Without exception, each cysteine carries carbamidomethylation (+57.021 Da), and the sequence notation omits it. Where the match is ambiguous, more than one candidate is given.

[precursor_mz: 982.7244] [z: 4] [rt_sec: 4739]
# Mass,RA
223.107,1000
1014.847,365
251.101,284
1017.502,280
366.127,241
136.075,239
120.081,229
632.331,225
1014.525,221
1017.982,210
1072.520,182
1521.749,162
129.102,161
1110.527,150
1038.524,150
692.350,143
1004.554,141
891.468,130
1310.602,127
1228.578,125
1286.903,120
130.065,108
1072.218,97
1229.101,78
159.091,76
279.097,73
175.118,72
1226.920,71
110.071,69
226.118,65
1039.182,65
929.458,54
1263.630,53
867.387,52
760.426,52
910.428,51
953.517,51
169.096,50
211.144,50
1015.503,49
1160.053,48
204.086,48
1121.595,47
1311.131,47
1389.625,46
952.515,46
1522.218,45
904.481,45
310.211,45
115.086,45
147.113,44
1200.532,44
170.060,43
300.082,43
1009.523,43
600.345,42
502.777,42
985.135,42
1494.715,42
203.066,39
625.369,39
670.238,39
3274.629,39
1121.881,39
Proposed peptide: SYDSDFTAPLVLYHVWPALMENDCVIMKGEAVTR, probability 90%
Elemental formula: C176H267N43O53S3
Theoretical neutral mass: 3926.8682 Da
Error: +0.1 ppm
Source protein: Mitochondria-eating protein (SPATA18, Q8TC71)
Residues: 456-489
Observed mass: 3926.868 Da
Order not fixed by the main ion series: S1-Y2, S4-A8, P9-Y13, P17-D23, C24-V25, G29-T33
Peak identities:
223.107: a2
251.101: b2
1017.502: y18^2+
366.127: b3
136.075: imm(Y)
120.081: imm(F)
632.331: y6
1014.525: y26^3+
1110.527: y19^2+
1004.554: y9
891.468: y8
1228.578: y21^2+
159.091: imm(W)
279.097: int(YD)
175.118: y1
110.071: imm(H)
1263.630: y11
760.426: y7
169.096: int(AP)
211.144: int(PL)
1160.053: y20^2+
310.211: int(PLV)
502.777: y9^2+
203.066: int(DS)

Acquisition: The specimen is from Homo sapiens. Sample conditions: material: ejaculated spermatozoa. Cleaved with trypsin. For these spectra the fragmentation method was HCD.